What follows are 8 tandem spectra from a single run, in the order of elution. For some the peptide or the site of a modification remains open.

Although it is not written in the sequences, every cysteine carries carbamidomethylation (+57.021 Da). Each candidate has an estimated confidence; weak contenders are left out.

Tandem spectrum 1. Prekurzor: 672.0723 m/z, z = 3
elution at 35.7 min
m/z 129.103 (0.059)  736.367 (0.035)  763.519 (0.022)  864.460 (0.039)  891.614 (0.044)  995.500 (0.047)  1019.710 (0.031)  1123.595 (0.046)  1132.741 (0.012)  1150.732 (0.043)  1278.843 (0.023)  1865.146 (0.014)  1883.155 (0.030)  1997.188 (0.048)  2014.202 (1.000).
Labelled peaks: y6+ = 736.367; y7+ = 864.460; y8+ = 995.500; y9+ = 1123.595; b7+ = 763.519; b8+ = 891.614; b9+ = 1019.710; b11+ = 1278.843; b16+ = 1865.146; b10-H2O+ = 1132.741; parent+ = 2014.202
Putative peptide: ALIRVPLKKMKSIRETM, probability 0.90
Theoretical neutral mass: 2013.1955 Da
Matched intensity: 88%
Backbone bonds with an ion: 6 of 16
From protein: Gastricsin (Pgc, Q9D7R7)
Protein positions: 17-33
Order taken from the database: A1-L7, S12-T16

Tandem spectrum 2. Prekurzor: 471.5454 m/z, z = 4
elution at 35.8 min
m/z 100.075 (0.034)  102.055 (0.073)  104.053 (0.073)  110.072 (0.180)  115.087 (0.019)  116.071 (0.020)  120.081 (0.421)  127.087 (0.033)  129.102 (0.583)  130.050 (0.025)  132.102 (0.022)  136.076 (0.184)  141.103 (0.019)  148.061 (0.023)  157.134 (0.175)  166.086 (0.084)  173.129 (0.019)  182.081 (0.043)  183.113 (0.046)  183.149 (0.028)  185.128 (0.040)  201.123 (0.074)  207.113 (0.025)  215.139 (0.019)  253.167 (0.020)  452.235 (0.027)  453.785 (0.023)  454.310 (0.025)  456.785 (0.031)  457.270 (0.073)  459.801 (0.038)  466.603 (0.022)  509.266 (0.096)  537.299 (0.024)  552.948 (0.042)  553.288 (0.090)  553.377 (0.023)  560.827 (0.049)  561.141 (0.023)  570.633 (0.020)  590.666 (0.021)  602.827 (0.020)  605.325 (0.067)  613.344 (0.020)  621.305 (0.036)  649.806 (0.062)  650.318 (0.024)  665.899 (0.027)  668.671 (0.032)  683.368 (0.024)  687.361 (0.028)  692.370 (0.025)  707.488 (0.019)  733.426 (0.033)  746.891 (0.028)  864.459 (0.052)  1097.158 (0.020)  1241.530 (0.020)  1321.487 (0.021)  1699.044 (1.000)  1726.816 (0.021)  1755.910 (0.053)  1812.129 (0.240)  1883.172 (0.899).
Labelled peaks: y5+ = 605.325; y6+ = 733.426; y7+ = 864.459; y9++ = 560.827; y11++ = 665.899; y14+ = 1699.044; y15+ = 1812.129; y15++++ = 453.785; b2+ = 185.128; b4+ = 454.310; b5+ = 553.377; y1-H2O+ = 102.055; a2+ = 157.134; parent+ = 1883.172; imm(M) = 104.053
Putative peptide: ALIRVPLKKMKSIRET, probability 0.99
Theoretical neutral mass: 1882.1550 Da
Matched intensity: 49%
Backbone bonds with an ion: 8 of 15
From protein: Gastricsin (Pgc, Q9D7R7)
Protein positions: 17-32
Order taken from the database: I3-R4, P6-L7, S12-T16

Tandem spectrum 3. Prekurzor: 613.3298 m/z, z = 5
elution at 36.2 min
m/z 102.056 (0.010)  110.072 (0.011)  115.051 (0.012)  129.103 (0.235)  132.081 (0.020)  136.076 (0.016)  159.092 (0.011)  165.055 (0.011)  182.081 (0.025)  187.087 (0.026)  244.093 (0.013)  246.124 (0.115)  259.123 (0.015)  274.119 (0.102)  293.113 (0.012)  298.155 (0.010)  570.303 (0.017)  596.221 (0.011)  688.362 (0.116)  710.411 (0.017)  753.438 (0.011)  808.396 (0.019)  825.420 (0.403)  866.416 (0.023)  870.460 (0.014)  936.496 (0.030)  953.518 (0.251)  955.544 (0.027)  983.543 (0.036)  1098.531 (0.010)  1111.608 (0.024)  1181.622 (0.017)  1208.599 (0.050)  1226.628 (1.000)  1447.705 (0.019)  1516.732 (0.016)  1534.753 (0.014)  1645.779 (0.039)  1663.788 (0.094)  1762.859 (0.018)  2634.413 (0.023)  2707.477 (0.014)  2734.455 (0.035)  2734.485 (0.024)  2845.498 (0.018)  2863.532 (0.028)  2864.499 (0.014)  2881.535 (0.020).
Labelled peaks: nothing assigned
Putative peptide: unknown

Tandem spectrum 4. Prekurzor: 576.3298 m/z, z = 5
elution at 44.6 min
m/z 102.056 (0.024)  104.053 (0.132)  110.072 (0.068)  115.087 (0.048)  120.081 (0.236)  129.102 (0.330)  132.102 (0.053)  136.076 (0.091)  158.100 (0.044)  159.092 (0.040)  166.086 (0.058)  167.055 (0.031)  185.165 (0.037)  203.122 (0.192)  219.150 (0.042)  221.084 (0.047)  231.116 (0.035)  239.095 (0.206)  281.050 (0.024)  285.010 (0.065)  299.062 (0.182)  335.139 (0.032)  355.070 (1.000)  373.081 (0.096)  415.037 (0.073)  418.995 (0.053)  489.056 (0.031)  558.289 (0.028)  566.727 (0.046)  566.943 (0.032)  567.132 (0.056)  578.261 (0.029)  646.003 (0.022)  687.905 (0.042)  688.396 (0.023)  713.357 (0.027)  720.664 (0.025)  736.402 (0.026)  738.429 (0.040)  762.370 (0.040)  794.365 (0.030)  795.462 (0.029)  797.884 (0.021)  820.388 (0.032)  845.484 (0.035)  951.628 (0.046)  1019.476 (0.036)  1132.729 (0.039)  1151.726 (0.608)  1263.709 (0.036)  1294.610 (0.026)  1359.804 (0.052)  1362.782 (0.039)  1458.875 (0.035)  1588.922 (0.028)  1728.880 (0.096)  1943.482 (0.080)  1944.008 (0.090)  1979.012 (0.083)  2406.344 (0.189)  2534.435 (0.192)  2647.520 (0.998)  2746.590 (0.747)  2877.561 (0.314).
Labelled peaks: y1+ = 166.086; y4+ = 578.261; y18+++ = 736.402; y20+ = 2406.344; y21+ = 2534.435; y21+++ = 845.484; y22+ = 2647.520; y23+ = 2746.590; b2+ = 231.116; b14++ = 795.462; a2+ = 203.122; imm(E) = 102.056; imm(M) = 104.053; imm(H) = 110.072; imm(F) = 120.081; imm(W) = 159.092
Putative peptide: MVLKAKGIRHEVININLKNKPEWF, probability 0.90
Theoretical neutral mass: 2876.6211 Da
Matched intensity: 40%
Backbone bonds with an ion: 8 of 23
From protein: Glutathione S-transferase omega-1 (Gsto1, O09131)
Protein positions: 40-63
Order taken from the database: A5-K6, G7-N14, I15-K20, P21-W23

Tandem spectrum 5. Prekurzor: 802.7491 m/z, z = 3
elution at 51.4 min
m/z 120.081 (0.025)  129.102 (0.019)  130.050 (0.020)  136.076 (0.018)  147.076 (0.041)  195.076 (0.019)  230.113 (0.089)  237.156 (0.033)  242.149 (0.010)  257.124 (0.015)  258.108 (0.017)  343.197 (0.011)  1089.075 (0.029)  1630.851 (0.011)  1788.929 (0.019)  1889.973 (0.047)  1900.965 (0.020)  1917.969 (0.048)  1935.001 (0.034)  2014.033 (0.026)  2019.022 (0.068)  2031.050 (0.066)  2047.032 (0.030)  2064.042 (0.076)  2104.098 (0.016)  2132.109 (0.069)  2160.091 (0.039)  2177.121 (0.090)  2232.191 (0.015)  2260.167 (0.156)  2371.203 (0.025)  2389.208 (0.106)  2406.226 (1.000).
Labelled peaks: y1+ = 147.076; y16+ = 1935.001; y17+ = 2064.042; y18+ = 2177.121; y18++ = 1089.075; b2+ = 230.113; b3+ = 343.197; b14+ = 1630.851; b16+ = 1889.973; b17+ = 2019.022; b18+ = 2132.109; b19+ = 2260.167; y1-NH3+ = 130.050; y2-H2O+ = 257.124; y2-NH3+ = 258.108; y16-NH3+ = 1917.969; y17-NH3+ = 2047.032; y18-NH3+ = 2160.091; a18+ = 2104.098; parent+ = 2406.226; imm(F) = 120.081
Putative peptide: TQIEWFRAGSALNRMKELQQ, probability 0.90
Theoretical neutral mass: 2405.2274 Da
Matched intensity: 84%
Backbone bonds with an ion: 8 of 19
From protein: Aconitate hydratase, mitochondrial (Aco2, Q99KI0)
Protein positions: 761-780
Order taken from the database: T1-Q2, W5-R14, M15-K16

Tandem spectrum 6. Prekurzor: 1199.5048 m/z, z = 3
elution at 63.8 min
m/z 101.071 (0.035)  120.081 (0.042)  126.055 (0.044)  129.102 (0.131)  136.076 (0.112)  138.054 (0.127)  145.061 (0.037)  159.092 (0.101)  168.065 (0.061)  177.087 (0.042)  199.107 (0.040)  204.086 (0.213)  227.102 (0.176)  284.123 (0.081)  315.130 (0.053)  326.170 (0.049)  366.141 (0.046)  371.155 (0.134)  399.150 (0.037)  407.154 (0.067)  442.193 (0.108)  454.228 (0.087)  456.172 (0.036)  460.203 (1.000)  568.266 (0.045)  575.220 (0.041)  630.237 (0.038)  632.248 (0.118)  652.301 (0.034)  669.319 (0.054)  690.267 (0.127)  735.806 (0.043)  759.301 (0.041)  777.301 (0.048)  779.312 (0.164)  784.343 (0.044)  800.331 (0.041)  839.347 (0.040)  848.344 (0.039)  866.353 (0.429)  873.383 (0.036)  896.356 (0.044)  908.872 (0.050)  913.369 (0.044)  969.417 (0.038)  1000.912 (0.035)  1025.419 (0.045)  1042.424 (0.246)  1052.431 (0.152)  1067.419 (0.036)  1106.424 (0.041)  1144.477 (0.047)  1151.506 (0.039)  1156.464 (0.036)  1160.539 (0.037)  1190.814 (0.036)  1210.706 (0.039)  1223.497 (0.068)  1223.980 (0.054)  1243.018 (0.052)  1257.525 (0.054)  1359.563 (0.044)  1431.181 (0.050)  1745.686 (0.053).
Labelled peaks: nothing assigned
Putative peptide: unassigned

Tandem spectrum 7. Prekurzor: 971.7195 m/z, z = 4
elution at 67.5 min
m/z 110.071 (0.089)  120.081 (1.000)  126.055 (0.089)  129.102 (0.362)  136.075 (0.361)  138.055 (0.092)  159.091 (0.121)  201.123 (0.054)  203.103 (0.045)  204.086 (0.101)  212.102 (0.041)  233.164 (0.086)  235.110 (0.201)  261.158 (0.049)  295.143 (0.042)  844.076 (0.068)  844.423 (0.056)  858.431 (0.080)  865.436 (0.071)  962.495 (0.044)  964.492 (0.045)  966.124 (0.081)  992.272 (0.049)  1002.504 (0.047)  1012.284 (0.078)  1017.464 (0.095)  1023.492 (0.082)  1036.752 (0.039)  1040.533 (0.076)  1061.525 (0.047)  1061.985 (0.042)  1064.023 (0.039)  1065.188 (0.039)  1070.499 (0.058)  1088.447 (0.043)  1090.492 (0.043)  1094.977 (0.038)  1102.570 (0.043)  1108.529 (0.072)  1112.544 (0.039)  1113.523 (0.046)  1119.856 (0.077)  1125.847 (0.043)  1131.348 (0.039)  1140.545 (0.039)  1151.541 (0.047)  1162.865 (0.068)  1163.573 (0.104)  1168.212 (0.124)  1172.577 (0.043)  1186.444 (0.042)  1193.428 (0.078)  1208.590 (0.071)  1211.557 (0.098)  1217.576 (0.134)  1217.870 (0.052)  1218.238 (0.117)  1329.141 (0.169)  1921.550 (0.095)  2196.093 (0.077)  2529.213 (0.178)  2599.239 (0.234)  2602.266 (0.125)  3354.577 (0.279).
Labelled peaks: nothing assigned
Putative peptide: no confident match

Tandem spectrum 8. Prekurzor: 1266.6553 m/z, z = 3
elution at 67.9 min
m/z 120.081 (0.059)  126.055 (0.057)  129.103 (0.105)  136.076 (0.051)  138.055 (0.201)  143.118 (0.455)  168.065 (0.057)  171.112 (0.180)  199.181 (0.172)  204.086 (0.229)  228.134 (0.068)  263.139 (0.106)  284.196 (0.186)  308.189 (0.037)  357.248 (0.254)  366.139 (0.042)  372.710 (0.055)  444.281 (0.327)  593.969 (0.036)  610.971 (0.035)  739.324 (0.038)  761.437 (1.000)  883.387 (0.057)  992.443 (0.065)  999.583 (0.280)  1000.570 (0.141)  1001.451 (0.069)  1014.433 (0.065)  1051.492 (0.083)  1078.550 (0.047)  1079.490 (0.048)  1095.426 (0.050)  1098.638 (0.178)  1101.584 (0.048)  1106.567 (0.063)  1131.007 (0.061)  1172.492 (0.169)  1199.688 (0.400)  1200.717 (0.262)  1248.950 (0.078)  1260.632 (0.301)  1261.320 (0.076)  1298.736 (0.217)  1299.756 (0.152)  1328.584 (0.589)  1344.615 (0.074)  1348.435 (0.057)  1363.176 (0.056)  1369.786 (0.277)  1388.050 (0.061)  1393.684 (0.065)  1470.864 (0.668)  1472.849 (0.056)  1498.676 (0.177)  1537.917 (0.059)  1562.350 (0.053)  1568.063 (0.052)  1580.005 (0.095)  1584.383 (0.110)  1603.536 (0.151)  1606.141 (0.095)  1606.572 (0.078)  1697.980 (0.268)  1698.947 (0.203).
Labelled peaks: nothing assigned
Putative peptide: no peptide assigned

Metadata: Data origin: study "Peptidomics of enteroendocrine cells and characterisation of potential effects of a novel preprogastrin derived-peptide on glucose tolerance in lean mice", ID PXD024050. Species of origin: Mus musculus. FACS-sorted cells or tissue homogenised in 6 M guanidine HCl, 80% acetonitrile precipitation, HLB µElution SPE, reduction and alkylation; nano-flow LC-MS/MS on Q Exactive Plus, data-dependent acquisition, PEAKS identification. The peptides went into the measurement without being digested by a protease.